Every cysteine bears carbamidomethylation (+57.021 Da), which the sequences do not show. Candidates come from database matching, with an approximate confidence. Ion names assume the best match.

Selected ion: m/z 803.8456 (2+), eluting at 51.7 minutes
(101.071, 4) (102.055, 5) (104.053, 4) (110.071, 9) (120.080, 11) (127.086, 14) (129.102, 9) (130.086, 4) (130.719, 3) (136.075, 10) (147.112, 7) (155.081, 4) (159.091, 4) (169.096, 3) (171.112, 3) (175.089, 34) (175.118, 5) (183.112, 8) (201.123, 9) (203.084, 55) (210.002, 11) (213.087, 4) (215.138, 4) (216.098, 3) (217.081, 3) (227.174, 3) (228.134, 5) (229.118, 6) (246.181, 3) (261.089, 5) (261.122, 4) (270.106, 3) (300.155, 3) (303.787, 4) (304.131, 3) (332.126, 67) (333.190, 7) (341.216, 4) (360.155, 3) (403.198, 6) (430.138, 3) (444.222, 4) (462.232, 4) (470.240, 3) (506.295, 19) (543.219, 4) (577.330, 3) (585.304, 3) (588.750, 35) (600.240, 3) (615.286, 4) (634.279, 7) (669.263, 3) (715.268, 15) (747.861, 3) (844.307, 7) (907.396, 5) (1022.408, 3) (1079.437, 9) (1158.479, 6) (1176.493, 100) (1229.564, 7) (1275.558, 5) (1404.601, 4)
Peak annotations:
147.112 y1 +K
333.190 y2 +W
462.232 y3 +E
634.279 y5 +GD
907.396 y7 +CL
1079.437 y9 +GD
1176.493 y10 +P
588.750 y10^2
1275.558 y11 +V
1404.601 y12 +E
203.084 b2 +AM
332.126 b3 +E
129.102 y1-H2O
130.086 y1-NH3
444.222 y3-H2O
1158.479 y10-H2O
175.089 a2
304.131 a3
127.086 PG-CO internal
155.081 PG internal
171.112 LG internal
201.123 EV-CO internal
229.118 EV internal
261.089 ME internal
270.106 PGD internal
360.155 MEV internal
430.138 PGDC internal
543.219 PGDCL internal
600.240 PGDCLG internal
102.055 immonium E
104.053 immonium M
159.091 immonium W
ID: AMEVPGDCLGDEWK [firm, 99%]
PTMs: only the fixed ones
Elemental formula: C68H103N17O24S2
Calculated mass: 1605.6803 Da
Precursor mass error: -2.3 ppm
Intensity explained: 71%
Cleavages seen: 9 of 13
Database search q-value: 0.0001
Source protein: 40S ribosomal protein S6 (LOC116294612, A0A6P8HP05)
Order not shown by the fragments: A1-M2, G6-D7, C8-L9, G10-D11

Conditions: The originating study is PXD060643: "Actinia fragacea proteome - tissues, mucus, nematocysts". Origin (species): Actinia fragacea. Enzyme: trypsin. Precursors were fragmented using HCD; instrument: Q Exactive HF.